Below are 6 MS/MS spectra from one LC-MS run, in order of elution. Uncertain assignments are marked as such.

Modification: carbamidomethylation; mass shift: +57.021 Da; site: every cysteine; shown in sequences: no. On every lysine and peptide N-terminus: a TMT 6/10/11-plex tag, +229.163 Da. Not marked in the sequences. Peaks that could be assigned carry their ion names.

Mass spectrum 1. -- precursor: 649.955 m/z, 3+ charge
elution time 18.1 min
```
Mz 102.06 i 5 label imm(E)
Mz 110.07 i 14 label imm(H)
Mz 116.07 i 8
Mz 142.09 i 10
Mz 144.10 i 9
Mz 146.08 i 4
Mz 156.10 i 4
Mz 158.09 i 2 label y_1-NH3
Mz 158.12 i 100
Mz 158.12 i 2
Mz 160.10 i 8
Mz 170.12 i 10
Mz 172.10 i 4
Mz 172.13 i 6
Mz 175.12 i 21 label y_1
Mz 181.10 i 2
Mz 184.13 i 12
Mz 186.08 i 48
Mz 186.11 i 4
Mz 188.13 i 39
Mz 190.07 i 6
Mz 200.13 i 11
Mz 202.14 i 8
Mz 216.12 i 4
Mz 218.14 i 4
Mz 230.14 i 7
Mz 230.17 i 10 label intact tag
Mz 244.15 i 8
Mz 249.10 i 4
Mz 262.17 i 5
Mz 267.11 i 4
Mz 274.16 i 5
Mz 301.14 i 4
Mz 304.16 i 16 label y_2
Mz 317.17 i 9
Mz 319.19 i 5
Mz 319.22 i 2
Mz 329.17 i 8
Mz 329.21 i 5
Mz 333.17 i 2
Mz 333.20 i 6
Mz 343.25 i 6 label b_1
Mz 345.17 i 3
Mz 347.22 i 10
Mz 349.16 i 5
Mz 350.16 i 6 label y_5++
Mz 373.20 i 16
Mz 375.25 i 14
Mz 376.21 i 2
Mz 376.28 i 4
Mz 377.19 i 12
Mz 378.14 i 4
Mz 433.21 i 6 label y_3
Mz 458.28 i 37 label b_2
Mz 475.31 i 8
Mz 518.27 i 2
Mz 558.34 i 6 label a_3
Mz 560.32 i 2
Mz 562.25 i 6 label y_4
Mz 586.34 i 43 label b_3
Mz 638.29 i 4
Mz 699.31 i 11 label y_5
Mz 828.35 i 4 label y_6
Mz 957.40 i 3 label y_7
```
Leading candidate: LDQPM(+15.99)CEEHEEER via the M+1 peak
Estimated probability: 95%
Elemental formula: C75[13C]4H124N21[15N]O31S2; Matched intensity: 30%; Backbone bonds with an ion: 10 of 12; Source protein: Tripartite motif-containing 55 (Trim55, G3X8Y1); Residues: 119-131

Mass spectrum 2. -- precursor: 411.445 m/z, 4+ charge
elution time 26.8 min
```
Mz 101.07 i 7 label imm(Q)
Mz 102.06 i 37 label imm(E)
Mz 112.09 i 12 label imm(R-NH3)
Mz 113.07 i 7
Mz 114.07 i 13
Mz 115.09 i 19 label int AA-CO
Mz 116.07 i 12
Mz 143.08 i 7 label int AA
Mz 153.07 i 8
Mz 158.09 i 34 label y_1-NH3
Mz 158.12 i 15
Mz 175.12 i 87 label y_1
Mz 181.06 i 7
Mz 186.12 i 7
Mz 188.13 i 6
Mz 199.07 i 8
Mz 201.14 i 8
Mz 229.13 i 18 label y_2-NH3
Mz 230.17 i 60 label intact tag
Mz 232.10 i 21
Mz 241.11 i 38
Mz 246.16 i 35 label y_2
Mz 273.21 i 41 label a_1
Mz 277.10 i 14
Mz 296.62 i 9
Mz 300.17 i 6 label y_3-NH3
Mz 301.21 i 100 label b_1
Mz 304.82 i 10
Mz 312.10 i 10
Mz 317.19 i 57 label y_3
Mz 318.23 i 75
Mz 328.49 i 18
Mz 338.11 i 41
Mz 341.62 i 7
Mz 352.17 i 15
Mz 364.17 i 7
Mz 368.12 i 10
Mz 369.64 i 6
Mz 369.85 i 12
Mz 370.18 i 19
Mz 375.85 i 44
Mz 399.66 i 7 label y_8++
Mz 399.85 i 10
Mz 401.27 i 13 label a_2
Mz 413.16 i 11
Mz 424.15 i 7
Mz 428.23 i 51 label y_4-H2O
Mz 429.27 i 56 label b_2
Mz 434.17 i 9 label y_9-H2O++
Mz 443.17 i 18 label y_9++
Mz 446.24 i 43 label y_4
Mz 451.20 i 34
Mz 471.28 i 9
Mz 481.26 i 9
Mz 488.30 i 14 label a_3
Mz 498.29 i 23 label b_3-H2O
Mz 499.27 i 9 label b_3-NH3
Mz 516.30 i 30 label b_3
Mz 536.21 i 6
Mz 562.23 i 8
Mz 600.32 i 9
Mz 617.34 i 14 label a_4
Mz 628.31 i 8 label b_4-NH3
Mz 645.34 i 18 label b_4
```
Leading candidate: AQSELSGAADEAAR with a calcium ion in place of two protons (+37.947 Da); the site is not settled
Estimated probability: 90%
Source protein: ATP synthase F(1) complex subunit delta, mitochondrial (Atp5f1d, Q9D3D9); Residues: 137-150

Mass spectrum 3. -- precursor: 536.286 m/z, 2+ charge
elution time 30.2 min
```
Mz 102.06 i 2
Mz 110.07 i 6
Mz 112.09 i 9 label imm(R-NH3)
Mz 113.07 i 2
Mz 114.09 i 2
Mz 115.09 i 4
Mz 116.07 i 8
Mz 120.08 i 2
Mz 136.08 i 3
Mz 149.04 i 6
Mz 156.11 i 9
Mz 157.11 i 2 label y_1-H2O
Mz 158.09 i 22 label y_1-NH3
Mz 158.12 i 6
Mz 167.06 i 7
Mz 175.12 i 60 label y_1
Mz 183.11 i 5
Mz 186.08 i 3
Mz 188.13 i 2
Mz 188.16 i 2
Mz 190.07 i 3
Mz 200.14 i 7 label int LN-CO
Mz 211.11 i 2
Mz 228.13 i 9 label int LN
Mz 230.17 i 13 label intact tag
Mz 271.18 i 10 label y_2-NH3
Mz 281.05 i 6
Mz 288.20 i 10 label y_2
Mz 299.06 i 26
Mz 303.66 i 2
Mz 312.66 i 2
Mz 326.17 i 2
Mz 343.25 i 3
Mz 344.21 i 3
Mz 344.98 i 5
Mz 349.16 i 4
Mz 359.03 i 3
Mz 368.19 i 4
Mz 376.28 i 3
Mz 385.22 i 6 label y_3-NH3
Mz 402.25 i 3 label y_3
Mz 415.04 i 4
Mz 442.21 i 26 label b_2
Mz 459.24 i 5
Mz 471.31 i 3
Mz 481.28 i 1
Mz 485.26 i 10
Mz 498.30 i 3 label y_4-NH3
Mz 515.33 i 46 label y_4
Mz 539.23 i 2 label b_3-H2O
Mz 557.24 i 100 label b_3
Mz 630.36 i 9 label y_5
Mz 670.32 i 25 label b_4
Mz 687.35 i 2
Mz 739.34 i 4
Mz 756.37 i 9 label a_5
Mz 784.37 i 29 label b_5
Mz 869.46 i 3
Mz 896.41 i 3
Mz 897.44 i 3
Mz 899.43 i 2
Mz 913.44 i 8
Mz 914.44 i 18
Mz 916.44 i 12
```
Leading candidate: DD(-18.01)DLNLR
Estimated probability: 45%
Close rivals: D(-18.01)DDLNLR (prob. 45%)
The fragments leave the site open.
Source protein: Collagen alpha-2(VI) chain (Col6a2, Q02788); Residues: 754-760

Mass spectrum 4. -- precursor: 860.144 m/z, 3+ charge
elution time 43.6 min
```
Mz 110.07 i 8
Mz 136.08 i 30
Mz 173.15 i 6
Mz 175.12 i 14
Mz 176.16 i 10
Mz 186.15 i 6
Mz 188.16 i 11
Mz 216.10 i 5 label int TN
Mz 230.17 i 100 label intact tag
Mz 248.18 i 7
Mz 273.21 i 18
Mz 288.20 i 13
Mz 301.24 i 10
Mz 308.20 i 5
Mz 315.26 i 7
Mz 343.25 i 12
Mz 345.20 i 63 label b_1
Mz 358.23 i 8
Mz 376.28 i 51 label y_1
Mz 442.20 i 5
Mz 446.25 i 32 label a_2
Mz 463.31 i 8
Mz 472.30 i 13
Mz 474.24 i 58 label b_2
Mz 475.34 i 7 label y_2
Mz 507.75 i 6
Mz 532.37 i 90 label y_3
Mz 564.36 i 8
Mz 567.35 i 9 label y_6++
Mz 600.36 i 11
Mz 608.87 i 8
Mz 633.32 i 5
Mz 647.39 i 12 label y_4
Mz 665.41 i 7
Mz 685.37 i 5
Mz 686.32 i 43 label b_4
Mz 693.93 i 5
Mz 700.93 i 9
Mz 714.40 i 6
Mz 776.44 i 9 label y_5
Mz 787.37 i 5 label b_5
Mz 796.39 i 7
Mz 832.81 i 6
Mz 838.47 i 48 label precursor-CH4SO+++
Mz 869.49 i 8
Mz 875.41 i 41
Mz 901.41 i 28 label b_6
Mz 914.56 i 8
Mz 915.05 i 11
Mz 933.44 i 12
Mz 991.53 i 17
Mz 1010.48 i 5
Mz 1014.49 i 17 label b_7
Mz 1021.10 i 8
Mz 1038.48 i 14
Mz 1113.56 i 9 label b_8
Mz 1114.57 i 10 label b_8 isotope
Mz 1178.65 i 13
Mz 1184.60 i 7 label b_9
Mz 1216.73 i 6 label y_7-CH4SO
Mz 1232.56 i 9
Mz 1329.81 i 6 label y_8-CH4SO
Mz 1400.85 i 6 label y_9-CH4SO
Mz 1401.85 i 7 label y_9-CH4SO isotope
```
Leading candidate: DEPDTNLVALM(+15.99)KEDGVK via the M+1 peak
Estimated probability: 99%
Elemental formula: C103[13C]12H192N23[15N]3O37S; Matched intensity: 60%; Backbone bonds with an ion: 14 of 16; Source protein: Activator of 90 kDa heat shock protein ATPase homolog 1 (Ahsa1, Q8BK64); Residues: 126-142

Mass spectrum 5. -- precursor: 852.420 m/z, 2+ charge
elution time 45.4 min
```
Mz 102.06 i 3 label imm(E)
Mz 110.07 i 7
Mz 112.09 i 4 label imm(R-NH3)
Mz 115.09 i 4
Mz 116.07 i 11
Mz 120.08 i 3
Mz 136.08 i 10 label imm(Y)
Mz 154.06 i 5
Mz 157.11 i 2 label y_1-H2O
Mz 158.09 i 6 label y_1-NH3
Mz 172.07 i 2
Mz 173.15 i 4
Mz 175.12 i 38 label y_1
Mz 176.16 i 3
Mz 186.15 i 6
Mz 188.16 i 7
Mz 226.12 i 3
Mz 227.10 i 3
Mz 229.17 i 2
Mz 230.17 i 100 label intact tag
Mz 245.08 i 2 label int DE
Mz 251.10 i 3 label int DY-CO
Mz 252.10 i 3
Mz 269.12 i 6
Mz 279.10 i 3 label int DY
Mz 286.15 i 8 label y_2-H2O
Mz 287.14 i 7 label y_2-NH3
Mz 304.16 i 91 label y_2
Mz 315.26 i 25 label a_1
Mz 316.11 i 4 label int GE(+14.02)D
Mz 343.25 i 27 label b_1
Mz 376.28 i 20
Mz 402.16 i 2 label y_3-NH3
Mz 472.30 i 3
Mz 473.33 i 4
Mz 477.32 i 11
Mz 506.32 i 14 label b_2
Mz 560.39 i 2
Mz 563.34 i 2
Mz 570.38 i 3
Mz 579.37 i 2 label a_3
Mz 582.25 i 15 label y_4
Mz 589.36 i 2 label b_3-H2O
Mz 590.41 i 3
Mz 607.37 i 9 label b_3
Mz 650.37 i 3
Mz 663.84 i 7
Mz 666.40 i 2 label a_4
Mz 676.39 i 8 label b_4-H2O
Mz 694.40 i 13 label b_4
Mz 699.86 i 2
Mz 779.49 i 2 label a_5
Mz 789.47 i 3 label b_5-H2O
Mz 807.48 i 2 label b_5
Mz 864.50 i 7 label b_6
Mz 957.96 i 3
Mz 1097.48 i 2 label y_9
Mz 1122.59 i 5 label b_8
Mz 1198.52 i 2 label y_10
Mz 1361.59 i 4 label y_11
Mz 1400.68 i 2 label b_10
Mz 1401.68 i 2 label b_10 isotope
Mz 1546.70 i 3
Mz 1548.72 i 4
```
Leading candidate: IYTSIGE(+14.02)DYDER
Estimated probability: 70%
Close rivals: IYTSIGED(+14.02)YDER (prob. 15%)
The fragments leave the site open.
Source protein: Prohibitin 1 (Phb1, P67778); Residues: 106-117

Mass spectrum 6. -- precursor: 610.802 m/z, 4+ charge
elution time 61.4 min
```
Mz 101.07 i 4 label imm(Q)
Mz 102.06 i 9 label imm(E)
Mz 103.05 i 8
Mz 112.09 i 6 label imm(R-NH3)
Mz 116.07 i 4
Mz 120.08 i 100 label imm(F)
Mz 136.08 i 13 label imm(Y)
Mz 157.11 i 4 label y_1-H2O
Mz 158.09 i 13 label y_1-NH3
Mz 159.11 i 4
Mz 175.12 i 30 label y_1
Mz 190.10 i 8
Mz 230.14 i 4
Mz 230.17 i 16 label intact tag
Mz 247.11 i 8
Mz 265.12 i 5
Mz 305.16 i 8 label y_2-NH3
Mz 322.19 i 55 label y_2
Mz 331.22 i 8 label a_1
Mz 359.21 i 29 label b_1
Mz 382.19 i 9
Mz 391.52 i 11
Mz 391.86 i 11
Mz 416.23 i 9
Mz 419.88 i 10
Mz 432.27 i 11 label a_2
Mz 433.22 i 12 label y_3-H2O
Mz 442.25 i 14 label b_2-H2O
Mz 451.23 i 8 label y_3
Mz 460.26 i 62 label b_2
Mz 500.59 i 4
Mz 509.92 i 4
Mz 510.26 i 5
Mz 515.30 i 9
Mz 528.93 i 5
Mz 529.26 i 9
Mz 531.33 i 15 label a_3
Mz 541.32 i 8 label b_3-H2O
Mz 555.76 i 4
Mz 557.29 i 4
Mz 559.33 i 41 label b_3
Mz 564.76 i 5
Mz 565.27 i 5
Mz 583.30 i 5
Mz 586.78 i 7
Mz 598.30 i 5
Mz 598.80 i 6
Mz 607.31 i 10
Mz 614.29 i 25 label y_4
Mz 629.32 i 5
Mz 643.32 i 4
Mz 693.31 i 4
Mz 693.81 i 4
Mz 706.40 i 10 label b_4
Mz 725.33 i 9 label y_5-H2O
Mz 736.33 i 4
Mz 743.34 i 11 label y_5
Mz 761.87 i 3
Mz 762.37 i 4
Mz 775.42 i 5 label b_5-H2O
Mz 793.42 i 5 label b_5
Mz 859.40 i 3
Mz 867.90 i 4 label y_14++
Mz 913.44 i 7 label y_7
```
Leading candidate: ETVFSVQNLIEGLEYEFR and a calcium ion in place of two protons (+37.947 Da), position not fixed by the fragments
Estimated probability: 90%
Source protein: Titin (Ttn, A2ASS6); Residues: 32670-32687

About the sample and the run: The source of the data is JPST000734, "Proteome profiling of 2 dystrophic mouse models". The sample under study is from Mus musculus. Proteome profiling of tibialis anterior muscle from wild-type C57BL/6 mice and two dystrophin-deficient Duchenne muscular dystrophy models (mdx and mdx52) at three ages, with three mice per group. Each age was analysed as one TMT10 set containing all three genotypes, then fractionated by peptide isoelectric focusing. Conditions of this sample: strain: C57BL/6 background; material: tibialis anterior muscle; health: mixed: healthy and Duchenne muscular dystrophy models; time: 80 weeks of age; multiplexed genotypes: wild type, mdx, mdx52 (3 mice each); fraction: IEF fraction 23. Digestion: trypsin. Fragment spectra were generated by HCD and measured on Q Exactive.